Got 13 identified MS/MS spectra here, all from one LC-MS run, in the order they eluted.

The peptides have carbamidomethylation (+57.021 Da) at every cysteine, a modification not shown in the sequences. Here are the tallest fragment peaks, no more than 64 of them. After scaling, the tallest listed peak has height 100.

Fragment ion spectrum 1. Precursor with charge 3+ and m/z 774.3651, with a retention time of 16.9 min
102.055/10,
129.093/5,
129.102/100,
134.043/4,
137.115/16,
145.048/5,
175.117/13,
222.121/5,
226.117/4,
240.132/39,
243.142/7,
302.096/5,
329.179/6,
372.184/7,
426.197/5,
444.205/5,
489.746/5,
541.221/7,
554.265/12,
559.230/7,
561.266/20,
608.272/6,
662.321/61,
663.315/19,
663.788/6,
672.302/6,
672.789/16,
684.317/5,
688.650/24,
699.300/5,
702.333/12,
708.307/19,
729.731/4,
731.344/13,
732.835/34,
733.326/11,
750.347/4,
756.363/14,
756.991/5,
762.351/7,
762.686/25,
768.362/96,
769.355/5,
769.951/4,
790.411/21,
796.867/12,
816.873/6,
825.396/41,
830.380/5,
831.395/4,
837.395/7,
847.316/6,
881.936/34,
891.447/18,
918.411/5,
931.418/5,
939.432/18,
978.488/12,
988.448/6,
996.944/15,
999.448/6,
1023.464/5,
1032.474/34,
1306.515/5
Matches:
#1 EKADDLGKGGNEESTKTGNAGSR, probability 0.99
Calculated mass: 2320.0891 Da
Backbone bonds with an ion: 15 of 22
Source protein: Superoxide dismutase [Cu-Zn] (SOD1, P00441)
Position in protein: 122-144
Protein's organism: Homo sapiens
Order taken from the database: G9-E12, G18-S22
Ions assigned: a1 102.055, y1 175.117, b2-H2O 240.132, int(GKG) 243.142, int(ADD) 302.096, b3 329.179, b4-H2O 426.197, b4 444.205, y10 2+ 489.746, b5-H2O 541.221, y11 2+ 554.265, b5 559.230, y6 561.266, y7 662.321, b13-NH3 2+ 663.788, b13 2+ 672.302, y21 3+ 688.650, y22 3+ 731.344, y15 2+ 732.835, precursor-H2O 3+ 768.362, y8 790.411, y16 2+ 796.867, y17-NH3 2+ 816.873, y17 2+ 825.396, b16 2+ 830.380, y18 2+ 881.936, y9 891.447, y19 2+ 939.432, y10 978.488, y20-NH3 2+ 988.448, y20 2+ 996.944, y21-H2O 2+ 1023.464, y21 2+ 1032.474

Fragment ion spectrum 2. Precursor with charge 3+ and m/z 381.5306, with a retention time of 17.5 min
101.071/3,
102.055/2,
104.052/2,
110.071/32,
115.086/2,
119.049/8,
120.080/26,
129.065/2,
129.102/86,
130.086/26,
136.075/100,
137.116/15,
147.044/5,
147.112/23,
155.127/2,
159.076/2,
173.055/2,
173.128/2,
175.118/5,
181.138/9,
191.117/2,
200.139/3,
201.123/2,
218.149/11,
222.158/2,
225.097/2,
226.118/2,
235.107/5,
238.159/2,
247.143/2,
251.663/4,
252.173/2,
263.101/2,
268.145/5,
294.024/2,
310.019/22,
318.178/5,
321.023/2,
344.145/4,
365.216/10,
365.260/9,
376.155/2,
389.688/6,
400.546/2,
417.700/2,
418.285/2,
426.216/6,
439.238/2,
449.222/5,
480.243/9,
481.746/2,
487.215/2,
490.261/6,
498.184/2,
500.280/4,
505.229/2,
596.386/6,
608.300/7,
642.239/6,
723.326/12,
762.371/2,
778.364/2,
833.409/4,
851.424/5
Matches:
#1 YKKDGADFAK, probability 0.99
Calculated mass: 1141.5768 Da
Backbone bonds with an ion: 8 of 9
Order taken from the database: G5-A6
Ions assigned: int(GA-CO) 101.071, imm F 120.080, int(GA) 129.065, y1-H2O 129.102, y1-NH3 130.086, imm Y 136.075, y1 147.112, int(DG) 173.055, y2-H2O 200.139, y2-NH3 201.123, y2 218.149, int(DF-CO) 235.107, int(DF) 263.101, b4 2+ 268.145, y3 365.216, b7 2+ 389.688, y8-NH3 2+ 417.700, y8 2+ 426.216, y4 480.243, y9-NH3 2+ 481.746, y9 2+ 490.261, y6 608.300, y7 723.326, b7 778.364, y8-H2O 833.409, y8 851.424

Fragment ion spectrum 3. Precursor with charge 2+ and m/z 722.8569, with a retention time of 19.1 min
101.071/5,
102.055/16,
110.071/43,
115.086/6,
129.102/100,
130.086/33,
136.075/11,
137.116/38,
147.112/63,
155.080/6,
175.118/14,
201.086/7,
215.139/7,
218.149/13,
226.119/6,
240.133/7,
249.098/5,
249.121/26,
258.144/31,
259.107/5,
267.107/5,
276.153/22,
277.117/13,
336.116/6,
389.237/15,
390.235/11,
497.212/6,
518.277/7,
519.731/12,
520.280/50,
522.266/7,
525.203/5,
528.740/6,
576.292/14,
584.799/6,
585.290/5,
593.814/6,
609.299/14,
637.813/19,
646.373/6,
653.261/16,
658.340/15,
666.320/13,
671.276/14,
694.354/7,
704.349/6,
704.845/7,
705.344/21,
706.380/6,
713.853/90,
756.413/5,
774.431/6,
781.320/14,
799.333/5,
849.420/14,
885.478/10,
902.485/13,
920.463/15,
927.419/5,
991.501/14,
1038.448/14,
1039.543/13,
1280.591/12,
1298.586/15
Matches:
#1 EFEHQQKELEK, probability 0.99
Calculated mass: 1443.6994 Da
Backbone bonds with an ion: 10 of 10
Source protein: Heat shock cognate 71 kDa protein (HSPA8, P11142)
Position in protein: 591-601
Protein's organism: Homo sapiens
Order taken from the database: none
Ions assigned: imm Q 101.071, a1 102.055, imm H 110.071, y1-H2O 129.102, y1-NH3 130.086, y1 147.112, int(EH-H2O) 249.098, a2 249.121, y2-H2O 258.144, b2-H2O 259.107, int(EH) 267.107, y2 276.153, b2 277.117, y3 389.237, y4 518.277, b8-H2O 2+ 519.731, y8 2+ 520.280, b4-H2O 525.203, b8 2+ 528.740, y9-NH3 2+ 576.292, y9 2+ 584.799, b9 2+ 585.290, y5 646.373, b5-H2O 653.261, y10 2+ 658.340, b5 671.276, precursor-H2O 2+ 713.853, y6-H2O 756.413, y6 774.431, b6-H2O 781.320, b6 799.333, y7-NH3 885.478, y7 902.485, b7 927.419, b8-H2O 1038.448, y8 1039.543, b10-H2O 1280.591, b10 1298.586

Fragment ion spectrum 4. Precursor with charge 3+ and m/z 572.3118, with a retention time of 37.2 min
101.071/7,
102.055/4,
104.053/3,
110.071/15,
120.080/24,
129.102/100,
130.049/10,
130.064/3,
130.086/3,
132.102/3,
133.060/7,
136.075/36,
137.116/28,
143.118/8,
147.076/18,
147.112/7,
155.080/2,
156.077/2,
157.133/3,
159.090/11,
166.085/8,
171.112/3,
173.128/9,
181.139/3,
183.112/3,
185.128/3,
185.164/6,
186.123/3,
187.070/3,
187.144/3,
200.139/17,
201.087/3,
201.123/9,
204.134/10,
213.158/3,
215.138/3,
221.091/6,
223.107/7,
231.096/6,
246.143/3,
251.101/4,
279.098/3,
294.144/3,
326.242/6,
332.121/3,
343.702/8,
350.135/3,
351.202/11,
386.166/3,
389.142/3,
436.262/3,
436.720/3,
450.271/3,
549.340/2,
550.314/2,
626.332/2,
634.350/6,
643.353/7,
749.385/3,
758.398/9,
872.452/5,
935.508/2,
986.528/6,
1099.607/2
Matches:
#1 AKTEWLDGKHVVFGK, probability 0.99
Calculated mass: 1713.9202 Da
Backbone bonds with an ion: 10 of 14
Source protein: Peptidyl-prolyl cis-trans isomerase A (PPIA, P62937)
Position in protein: 117-131
Protein's organism: Homo sapiens
Order taken from the database: A1-K2, T3-E4, L6-D7, G8-K9
Ions assigned: imm E 102.055, imm H 110.071, imm F 120.080, y1-H2O 129.102, y1-NH3 130.086, y1 147.112, imm W 159.090, b2-NH3 183.112, y2-H2O 186.123, b2 200.139, y2 204.134, y6 2+ 343.702, y3 351.202, y8 2+ 436.262, y4 450.271, y5 549.340, y10 2+ 550.314, y11-H2O 2+ 634.350, y11 2+ 643.353, y13 2+ 758.398

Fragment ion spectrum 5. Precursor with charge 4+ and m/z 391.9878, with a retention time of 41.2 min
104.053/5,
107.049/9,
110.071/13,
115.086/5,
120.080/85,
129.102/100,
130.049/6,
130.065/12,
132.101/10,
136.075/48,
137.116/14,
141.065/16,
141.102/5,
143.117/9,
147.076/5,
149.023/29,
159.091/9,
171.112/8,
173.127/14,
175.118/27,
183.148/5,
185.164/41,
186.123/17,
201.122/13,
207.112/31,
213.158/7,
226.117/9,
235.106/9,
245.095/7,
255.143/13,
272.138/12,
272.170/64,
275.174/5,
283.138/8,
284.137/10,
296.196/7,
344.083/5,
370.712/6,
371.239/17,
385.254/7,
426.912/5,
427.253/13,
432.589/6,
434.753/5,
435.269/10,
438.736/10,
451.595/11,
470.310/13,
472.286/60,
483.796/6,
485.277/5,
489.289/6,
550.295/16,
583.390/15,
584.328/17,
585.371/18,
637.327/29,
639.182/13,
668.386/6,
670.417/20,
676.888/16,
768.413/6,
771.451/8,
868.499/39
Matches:
#1 VIGKGNKPWISLPR, probability 0.99
Calculated mass: 1563.9249 Da
Backbone bonds with an ion: 11 of 13
Source protein: Small ribosomal subunit protein eS4, X isoform (RPS4X, P62701)
Position in protein: 227-240
Protein's organism: Homo sapiens
Order taken from the database: G5-K7
Ions assigned: imm W 159.091, y1 175.118, a2 185.164, b2 213.158, y2-NH3 255.143, y2 272.170, y3 385.254, y11 3+ 432.589, y7 2+ 434.753, y12 3+ 451.595, y4 472.286, y13 3+ 489.289, y10 2+ 584.328, y5 585.371, y12 2+ 676.888, y6 771.451, y7 868.499

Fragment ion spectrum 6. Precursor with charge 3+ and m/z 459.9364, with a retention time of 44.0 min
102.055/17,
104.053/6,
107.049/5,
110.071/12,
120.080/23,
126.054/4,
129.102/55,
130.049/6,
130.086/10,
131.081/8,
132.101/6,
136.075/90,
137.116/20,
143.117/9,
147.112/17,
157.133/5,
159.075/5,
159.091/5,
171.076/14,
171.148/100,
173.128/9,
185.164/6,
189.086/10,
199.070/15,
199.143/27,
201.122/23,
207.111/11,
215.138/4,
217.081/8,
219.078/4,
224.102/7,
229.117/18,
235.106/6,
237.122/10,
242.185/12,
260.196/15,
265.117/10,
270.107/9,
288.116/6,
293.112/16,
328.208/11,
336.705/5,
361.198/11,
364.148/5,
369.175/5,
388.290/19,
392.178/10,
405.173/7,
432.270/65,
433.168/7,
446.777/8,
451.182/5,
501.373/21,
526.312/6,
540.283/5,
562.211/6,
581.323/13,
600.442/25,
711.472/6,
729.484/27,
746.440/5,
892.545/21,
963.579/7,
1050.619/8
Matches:
#1 VVESAYEVIKLK, probability 0.99
Calculated mass: 1376.7915 Da
Backbone bonds with an ion: 10 of 11
Order taken from the database: none
Ions assigned: imm E 102.055, y1-H2O 129.102, y1-NH3 130.086, int(SA-CO) 131.081, imm Y 136.075, y1 147.112, int(SA) 159.075, a2 171.148, int(ES-CO) 189.086, int(ES-H2O) 199.070, b2 199.143, int(VE-CO) 201.122, int(AY-CO) 207.111, int(ES) 217.081, int(VE) 229.117, int(AY) 235.106, y2-H2O 242.185, y2 260.196, int(YE-CO) 265.117, int(ESA-H2O) 270.107, int(ESA) 288.116, int(YE) 293.112, int(AYE) 364.148, y3 388.290, int(YEV) 392.178, y7 2+ 446.777, int(ESAY) 451.182, y4 501.373, y10-H2O 2+ 581.323, y5 600.442, y6-H2O 711.472, y6 729.484, y7 892.545, y8 963.579, y9 1050.619

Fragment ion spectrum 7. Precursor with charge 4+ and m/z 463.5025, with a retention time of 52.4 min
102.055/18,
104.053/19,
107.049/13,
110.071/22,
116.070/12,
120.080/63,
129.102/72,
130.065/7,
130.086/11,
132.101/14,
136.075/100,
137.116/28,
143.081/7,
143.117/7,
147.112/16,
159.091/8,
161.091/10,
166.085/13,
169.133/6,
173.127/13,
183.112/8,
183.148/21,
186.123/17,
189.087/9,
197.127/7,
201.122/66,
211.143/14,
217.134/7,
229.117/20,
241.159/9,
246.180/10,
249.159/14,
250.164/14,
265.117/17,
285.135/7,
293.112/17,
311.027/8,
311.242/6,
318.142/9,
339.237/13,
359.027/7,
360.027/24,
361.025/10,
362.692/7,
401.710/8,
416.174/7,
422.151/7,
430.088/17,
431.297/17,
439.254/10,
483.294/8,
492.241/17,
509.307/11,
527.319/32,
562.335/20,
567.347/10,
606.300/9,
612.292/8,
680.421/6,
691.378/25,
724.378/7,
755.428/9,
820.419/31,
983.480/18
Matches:
#1 STKPIIDLYEEMGKVK, probability 0.99
Calculated mass: 1849.9859 Da
Backbone bonds with an ion: 11 of 15
Source protein: UMP-CMP kinase (CMPK1, P30085)
Position in protein: 158-173
Protein's organism: Homo sapiens
Order taken from the database: S1-T2, K3-I5, G13-K14
Ions assigned: imm E 102.055, imm M 104.053, y1-H2O 129.102, y1-NH3 130.086, imm Y 136.075, y1 147.112, a2 161.091, b2 189.087, y2 246.180, int(KPI) 339.237, y7-H2O 2+ 401.710, int(YEE) 422.151, y4 431.297, int(PIID) 439.254, y8 2+ 492.241, b5-H2O 509.307, b5 527.319, y5 562.335, y10 2+ 606.300, y6 691.378, b7 755.428, y7 820.419, y8 983.480

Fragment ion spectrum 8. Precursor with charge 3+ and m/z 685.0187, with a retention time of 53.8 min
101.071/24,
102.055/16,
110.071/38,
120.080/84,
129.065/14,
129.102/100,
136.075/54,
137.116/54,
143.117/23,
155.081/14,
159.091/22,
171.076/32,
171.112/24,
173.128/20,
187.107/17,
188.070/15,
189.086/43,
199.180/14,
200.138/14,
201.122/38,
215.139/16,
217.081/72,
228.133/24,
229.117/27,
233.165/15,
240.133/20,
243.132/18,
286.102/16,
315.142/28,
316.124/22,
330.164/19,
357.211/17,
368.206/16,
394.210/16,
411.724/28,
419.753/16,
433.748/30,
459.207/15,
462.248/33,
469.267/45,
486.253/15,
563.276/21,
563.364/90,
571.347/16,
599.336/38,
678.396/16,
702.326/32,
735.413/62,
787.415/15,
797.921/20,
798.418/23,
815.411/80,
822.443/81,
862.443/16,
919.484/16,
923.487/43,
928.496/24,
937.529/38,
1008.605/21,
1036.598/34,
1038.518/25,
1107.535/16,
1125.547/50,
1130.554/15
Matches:
#1 TDLEKDIISDTSGDFRKL, probability 0.99
Calculated mass: 2052.0375 Da
Backbone bonds with an ion: 12 of 17
Order taken from the database: T1-D2, K5-D6, F15-L18
Ions assigned: imm E 102.055, imm F 120.080, int(IS-CO) 173.128, a2 189.086, y3-NH3 2+ 200.138, int(IS) 201.122, int(LE-CO) 215.139, b2 217.081, int(DL) 229.117, int(LE) 243.132, b3 330.164, int(KDI) 357.211, y6 2+ 368.206, y7 2+ 411.724, b4 459.207, y8 2+ 462.248, int(DLEK) 486.253, y10 2+ 563.276, y4 563.364, y5 678.396, b6 702.326, y6 735.413, a7 787.415, y14 2+ 797.921, y14 2+ 13C 798.418, b7 815.411, y7 822.443, y15 2+ 862.443, y8 923.487, b8 928.496, y9 1038.518, y10-H2O 1107.535, y10 1125.547, b10 1130.554

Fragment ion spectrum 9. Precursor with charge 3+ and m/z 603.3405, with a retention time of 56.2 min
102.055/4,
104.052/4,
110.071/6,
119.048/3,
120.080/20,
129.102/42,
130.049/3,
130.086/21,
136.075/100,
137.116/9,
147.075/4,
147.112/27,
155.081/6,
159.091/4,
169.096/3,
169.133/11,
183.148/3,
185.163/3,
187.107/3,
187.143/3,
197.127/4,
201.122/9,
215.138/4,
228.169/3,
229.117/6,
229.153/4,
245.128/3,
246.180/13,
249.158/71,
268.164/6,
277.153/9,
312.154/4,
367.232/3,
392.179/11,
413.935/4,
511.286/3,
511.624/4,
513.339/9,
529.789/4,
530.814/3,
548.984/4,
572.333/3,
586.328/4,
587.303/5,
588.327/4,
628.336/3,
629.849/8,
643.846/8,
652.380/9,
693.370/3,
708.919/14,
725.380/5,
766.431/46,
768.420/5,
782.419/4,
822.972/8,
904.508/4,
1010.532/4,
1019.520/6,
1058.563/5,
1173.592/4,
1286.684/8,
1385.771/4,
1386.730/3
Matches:
#1 YIDLKDRPFFPGLVK, probability 0.99
Calculated mass: 1807.0032 Da
Backbone bonds with an ion: 10 of 14
Order taken from the database: R7-F10, P11-G12
Ions assigned: imm F 120.080, y1-H2O 129.102, y1-NH3 130.086, imm Y 136.075, y1 147.112, int(PG) 155.081, int(ID-CO) 201.122, y2-H2O 228.169, int(ID) 229.117, y2-NH3 229.153, int(PF) 245.128, y2 246.180, a2 249.158, int(PGL) 268.164, b2 277.153, int(PGLV) 367.232, b3 392.179, y13 3+ 511.286, y13 3+ 13C 511.624, y5 513.339, y9 2+ 530.814, y14 3+ 548.984, y10 2+ 588.327, y11 2+ 652.380, y12 2+ 708.919, b12 2+ 725.380, y13 2+ 766.431, y14 2+ 822.972, precursor 2+ 904.508

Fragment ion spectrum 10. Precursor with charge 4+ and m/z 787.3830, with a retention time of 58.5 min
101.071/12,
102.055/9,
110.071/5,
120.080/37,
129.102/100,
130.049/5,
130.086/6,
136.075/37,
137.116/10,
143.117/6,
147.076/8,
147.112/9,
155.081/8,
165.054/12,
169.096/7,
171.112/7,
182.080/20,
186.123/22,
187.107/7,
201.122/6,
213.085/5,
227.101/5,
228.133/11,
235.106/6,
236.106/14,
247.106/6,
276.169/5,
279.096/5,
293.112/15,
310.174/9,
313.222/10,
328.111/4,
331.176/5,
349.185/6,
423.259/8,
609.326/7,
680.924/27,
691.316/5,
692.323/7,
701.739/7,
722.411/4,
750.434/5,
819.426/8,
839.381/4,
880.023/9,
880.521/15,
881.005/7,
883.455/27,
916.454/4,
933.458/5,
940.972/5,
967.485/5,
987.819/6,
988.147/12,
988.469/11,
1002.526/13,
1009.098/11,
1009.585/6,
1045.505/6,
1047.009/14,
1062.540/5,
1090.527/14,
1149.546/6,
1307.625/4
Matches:
#1 GKYDLDFKSPDDPSRYISPDQLADLYK, probability 0.99
Calculated mass: 3145.5244 Da
Backbone bonds with an ion: 14 of 26
Source protein: Alpha-enolase (ENO1, P06733)
Position in protein: 255-281
Protein's organism: Homo sapiens
Order taken from the database: G1-K2, D4-D6, P10-D11, P13-S18, P19-Q21, A23-D24
Ions assigned: imm Q 101.071, imm F 120.080, y1-H2O 129.102, y1-NH3 130.086, imm Y 136.075, y2-NH3 2+ 147.076, y1 147.112, b2-NH3 169.096, b2 186.123, y2 310.174, int(PDD) 328.111, b3-H2O 331.176, b3 349.185, y3 423.259, y5 609.326, b12 2+ 691.316, b6 692.323, y6 722.411, b7 839.381, y15 2+ 883.455, y24 3+ 933.458, y16 2+ 940.972, b8 967.485, y25 3+ 987.819, y25 3+ 13C 988.147, y9-NH3 1045.505, y18 2+ 1047.009, y9 1062.540, y19 2+ 1090.527

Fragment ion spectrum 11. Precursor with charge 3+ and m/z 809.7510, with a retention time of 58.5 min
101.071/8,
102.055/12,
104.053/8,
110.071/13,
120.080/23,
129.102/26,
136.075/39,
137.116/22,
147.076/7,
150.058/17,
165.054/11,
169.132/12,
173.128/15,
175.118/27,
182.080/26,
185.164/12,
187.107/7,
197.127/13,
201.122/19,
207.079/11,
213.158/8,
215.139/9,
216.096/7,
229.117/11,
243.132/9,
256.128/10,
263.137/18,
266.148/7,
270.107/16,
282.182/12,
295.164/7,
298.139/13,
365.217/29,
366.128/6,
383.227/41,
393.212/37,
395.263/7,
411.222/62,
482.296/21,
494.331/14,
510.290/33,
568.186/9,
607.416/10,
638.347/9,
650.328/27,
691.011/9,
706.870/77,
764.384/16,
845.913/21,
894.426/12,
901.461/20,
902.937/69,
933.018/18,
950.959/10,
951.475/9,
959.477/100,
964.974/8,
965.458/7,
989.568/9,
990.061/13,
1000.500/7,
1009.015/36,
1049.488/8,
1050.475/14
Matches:
#1 (pyro)-QVSLVINYDLPTNRENYIHR, probability 0.90
Calculated mass: 2426.2343 Da
Backbone bonds with an ion: 9 of 19
Order taken from the database: Q1-S3, P11-H19
Ions assigned: imm Q 101.071, imm E 102.055, imm H 110.071, imm Y 136.075, int(SL-CO) 173.128, y1 175.118, int(LV-CO) 185.164, int(VS) 187.107, int(SL) 201.122, int(LV) 213.158, int(TN) 216.096, int(DL) 229.117, b3 298.139, a4 383.227, b4-H2O 393.212, b4 411.222, a5 482.296, b5 510.290, y10 2+ 650.328, y11 2+ 706.870, y12 2+ 764.384, y13 2+ 845.913, y14-NH3 2+ 894.426, y14 2+ 902.937, y15-NH3 2+ 950.959, y15 2+ 959.477, y16-NH3 2+ 1000.500, y16 2+ 1009.015

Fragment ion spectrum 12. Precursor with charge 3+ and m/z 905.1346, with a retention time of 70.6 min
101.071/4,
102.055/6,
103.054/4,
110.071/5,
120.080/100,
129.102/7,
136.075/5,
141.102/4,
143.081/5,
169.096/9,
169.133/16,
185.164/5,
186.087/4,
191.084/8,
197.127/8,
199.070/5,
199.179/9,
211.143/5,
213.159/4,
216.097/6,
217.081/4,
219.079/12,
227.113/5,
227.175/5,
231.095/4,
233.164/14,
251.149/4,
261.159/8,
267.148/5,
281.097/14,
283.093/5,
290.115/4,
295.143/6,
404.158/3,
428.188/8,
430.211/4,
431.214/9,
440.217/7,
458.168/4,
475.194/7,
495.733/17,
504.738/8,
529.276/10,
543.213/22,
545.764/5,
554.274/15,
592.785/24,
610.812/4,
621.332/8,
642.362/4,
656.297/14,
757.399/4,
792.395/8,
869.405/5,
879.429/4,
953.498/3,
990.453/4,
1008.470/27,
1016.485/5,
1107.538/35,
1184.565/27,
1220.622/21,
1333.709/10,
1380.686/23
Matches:
#1 HIADLAGNSEVILPVPAFNVIN(deam)GGSHA, probability 0.99
Calculated mass: 2712.3871 Da
Backbone bonds with an ion: 15 of 26
Source protein: Alpha-enolase (ENO1, P06733)
Position in protein: 133-159
Protein's organism: Homo sapiens
Order taken from the database: H1-I2, A3-A6, G7-N8, P14-V15, P16-F18, N19-V20, G24-S25, H26-A27
Ions assigned: imm E 102.055, imm H 110.071, imm F 120.080, int(PA-CO) 141.102, int(PA) 169.096, int(PV-CO) 169.133, int(VI-CO) 185.164, y4 2+ 186.087, int(PV) 197.127, int(SE-H2O) 199.070, int(IL-CO) 199.179, int(LP) 211.143, int(VI) 213.159, int(SE) 217.081, y2 227.113, int(IL) 227.175, b2 251.149, y5 428.188, b9-H2O 2+ 431.214, b9 2+ 440.217, b10-H2O 2+ 495.733, b10 2+ 504.738, int(PAFNV) 529.276, y6 543.213, b11-NH3 2+ 545.764, b11 2+ 554.274, y12 2+ 592.785, b12 2+ 610.812, b6 621.332, int(PAFNVI) 642.362, y7 656.297, b8 792.395, y9 869.405, b9 879.429, b10-H2O 990.453, b10 1008.470, b11 1107.538, y12 1184.565, b12 1220.622, b13 1333.709, y14 1380.686

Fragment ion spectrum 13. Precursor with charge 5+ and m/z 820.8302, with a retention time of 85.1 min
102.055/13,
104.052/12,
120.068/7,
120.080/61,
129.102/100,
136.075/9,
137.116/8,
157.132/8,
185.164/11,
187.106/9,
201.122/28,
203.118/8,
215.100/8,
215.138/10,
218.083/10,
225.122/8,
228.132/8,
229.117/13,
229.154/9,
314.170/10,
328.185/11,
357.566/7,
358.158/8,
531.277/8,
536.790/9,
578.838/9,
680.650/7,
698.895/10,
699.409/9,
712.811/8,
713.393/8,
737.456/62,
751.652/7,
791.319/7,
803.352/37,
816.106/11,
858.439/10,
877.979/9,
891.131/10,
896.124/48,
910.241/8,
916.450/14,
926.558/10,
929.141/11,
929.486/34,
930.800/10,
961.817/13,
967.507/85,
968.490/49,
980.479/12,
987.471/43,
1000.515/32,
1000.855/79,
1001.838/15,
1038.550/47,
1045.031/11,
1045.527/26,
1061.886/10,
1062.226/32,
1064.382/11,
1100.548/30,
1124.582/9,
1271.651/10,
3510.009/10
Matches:
#1 MKDLADELALVDVIEDKLKGEMMDLQHGSLFLRTPK isolated at M+1, probability 0.90
Calculated mass: 4098.1203 Da
Backbone bonds with an ion: 10 of 35
Source protein: L-lactate dehydrogenase A chain (LDHA, P00338)
Position in protein: 41-76
Protein's organism: Homo sapiens
Order taken from the database: M1-E7, E15-K19, G20-D24, L25-K36
Ions assigned: imm E 102.055, imm M 104.052, imm F 120.080, y1-H2O 129.102, y3-NH3 328.185, int(DEL) 358.158, y12 2+ 698.895, b7 803.352, y22 3+ 858.439, y23 3+ 896.124, b8 916.450, y24 3+ 929.141, y25 3+ 967.507, y17 2+ 980.479, b9 987.471, y26 3+ 1000.515, y26 3+ 13C 1000.855, y28 3+ 1061.886, y28 3+ 13C 1062.226, b10 1100.548

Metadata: This sample is of Homo sapiens origin. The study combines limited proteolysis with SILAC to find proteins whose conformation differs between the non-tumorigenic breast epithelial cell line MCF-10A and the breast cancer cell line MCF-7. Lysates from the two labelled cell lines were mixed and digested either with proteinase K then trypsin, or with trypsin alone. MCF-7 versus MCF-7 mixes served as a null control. Recorded for this sample: material: cell lysate; method: SILAC, Q Exactive; silac pair: MCF-10A vs MCF-7. Peptide fragmentation: HCD.